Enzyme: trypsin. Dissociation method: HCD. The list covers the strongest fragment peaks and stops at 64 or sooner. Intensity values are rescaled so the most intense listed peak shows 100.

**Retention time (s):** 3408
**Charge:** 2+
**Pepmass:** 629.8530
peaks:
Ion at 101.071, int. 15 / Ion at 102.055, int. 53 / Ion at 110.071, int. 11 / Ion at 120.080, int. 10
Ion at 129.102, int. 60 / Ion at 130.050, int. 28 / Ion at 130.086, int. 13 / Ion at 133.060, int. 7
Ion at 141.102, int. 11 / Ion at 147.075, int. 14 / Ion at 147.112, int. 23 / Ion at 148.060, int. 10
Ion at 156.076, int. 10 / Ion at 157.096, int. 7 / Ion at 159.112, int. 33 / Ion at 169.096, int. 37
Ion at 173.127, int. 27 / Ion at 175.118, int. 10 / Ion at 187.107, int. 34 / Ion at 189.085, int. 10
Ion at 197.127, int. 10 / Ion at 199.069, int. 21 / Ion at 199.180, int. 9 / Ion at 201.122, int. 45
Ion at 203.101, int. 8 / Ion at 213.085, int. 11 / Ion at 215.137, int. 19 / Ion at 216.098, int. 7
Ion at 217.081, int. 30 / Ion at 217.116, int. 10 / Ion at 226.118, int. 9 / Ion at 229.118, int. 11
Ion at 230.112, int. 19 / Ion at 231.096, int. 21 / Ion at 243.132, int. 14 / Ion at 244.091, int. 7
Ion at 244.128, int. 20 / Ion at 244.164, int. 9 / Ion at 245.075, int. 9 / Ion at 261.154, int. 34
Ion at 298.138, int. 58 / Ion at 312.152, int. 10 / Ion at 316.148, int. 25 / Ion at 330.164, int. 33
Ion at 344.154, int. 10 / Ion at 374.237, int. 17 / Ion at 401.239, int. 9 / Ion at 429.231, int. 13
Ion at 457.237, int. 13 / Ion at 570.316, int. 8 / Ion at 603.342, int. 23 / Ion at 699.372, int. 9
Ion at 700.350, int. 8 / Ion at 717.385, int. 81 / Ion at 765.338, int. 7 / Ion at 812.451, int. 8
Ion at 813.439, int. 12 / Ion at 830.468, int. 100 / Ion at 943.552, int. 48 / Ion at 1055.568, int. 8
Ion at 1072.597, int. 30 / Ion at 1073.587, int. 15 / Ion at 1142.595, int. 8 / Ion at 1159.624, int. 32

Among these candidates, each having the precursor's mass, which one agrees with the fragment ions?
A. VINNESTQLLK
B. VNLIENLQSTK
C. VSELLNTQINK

Answer: C
Matched b and y ions: 2 for A, 2 for B and 12 for C.

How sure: secure, 99%
Assigned peaks:
147.112  y1
261.154  y2
374.237  y3
603.342  y5
717.385  y6
830.468  y7
943.552  y8
1072.597  y9
1159.624  y10
187.107  b2
316.148  b3
429.231  b4
129.102  y1-H2O
130.086  y1-NH3
244.128  y2-NH3
699.372  y6-H2O
812.451  y7-H2O
813.439  y7-NH3
1055.568  y9-NH3
1142.595  y10-NH3
169.096  b2-H2O
298.138  b3-H2O
159.112  a2
401.239  a4
189.085  internal-SE-CO
199.069  internal-SE-H2O
215.137  internal-EL-CO
216.098  internal-NT
217.081  internal-SE
230.112  internal-TQ
243.132  internal-EL
312.152  internal-SEL-H2O
330.164  internal-SEL
344.154  internal-NTQ
457.237  internal-LNTQ
101.071  imm Q
102.055  imm E